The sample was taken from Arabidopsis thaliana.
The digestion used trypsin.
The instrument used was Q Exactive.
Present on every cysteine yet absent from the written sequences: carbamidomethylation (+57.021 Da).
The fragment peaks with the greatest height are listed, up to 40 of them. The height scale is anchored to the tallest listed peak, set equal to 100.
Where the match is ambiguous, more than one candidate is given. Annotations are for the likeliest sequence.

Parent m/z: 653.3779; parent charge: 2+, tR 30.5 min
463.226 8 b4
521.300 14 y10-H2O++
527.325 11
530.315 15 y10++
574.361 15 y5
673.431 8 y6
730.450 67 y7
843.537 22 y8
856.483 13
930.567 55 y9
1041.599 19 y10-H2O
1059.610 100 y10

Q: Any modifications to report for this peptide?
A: No, none to report.

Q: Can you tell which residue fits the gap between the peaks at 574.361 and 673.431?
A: The gap equals 99.070 and corresponds to valine (V), which has a residue mass of 99.068.

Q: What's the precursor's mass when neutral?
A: M = (m/z − 1.00728) × 2 = 1304.741 Da.

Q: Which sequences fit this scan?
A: FVESLGVEKIGK - confident

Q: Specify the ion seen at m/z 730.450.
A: The peak at m/z 730.450 comes from y7, that is, the last 7 residues (GVEKIGK), charge 1+.

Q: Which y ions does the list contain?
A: y5, y6, y7, y8, y9 and y10.